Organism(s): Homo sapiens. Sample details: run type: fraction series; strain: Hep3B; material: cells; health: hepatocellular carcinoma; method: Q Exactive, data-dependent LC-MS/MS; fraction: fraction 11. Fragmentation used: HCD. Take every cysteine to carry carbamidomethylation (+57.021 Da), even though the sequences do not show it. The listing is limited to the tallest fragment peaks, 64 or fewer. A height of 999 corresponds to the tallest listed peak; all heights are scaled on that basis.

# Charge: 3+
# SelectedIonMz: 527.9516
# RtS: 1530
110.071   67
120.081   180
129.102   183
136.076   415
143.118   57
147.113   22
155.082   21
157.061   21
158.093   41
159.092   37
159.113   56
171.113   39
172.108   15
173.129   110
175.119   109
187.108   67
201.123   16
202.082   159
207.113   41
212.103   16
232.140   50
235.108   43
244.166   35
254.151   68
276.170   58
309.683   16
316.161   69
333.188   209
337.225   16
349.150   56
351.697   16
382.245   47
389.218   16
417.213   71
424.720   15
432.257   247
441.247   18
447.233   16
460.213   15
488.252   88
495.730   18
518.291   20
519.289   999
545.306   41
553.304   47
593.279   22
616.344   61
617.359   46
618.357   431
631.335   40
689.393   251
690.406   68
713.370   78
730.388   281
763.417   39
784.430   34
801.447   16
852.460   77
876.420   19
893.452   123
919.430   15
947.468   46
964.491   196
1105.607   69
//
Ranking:
1. SNFKPGVYAVSVTGR: firm
Mods: none
Theoretical neutral mass: 1580.8311 Da
Intensity explained: 85%
Protein: Transcription elongation factor SPT4 (SUPT4H1, P63272)
Residues: 78-92
Neutral mass: 1580.833 Da
Order taken from the database: S1-N2, P5-G6
Assigned peaks:
175.119,y1
232.140,y2
333.188,y3
432.257,y4
519.289,y5
618.357,y6
309.683,y6(2+)
689.393,y7
852.460,y8
1105.607,y11
553.304,y11(2+)
617.359,y12(2+)
202.082,b2
349.150,b3
316.161,b6(2+)
730.388,b7
893.452,b8
447.233,b8(2+)
964.491,b9
158.093,y1-NH3
713.370,b7-NH3
876.420,b8-NH3
947.468,b9-NH3
143.118,AV-CO internal
155.082,PG internal
159.113,VS-CO internal
171.113,AV internal
173.129,VT-CO internal
187.108,VS internal
201.123,VT internal
207.113,YA-CO internal
235.108,YA internal
254.151,PGV internal
276.170,FK internal
382.245,KPGV internal
417.213,PGVY internal
488.252,PGVYA internal
120.081,immonium F
136.076,immonium Y